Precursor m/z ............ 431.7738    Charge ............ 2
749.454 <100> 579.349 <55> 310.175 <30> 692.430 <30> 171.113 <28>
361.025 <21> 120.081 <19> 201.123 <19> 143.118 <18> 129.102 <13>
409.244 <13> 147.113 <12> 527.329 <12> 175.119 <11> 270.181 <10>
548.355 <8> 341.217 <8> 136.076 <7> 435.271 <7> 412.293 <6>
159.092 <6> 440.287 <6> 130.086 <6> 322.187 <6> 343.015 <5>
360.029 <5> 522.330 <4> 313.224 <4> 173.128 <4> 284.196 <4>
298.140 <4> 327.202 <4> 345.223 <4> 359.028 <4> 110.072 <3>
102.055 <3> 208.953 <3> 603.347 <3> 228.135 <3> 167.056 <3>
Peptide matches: {"LGIGLVYK": "99%"}
Formula: C42H71N9O10
Calculated monoisotopic mass: 861.5324 Da
Error: +0.8 ppm
Backbone bonds with an ion: 7 of 7
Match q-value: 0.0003
Neutral mass: 861.533 Da
Residues the ladder does not order: none
Assigned peaks: 749.45 -> y(7), 579.35 -> y(5), 310.18 -> y(2), 692.43 -> y(6), 171.11 -> b(2), 143.12 -> a(2), 129.10 -> y(1)-H2O, 409.24 -> y(3), 147.11 -> y(1), 270.18 -> GLV internal, 341.22 -> b(4), 136.08 -> imm(Y), 130.09 -> y(1)-NH3, 522.33 -> y(4), 313.22 -> a(4), 284.20 -> b(3), 228.14 -> GIG internal

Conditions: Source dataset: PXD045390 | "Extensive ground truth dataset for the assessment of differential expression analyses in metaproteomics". The digestion used trypsin. Acquisition: HCD on Orbitrap Exploris 480.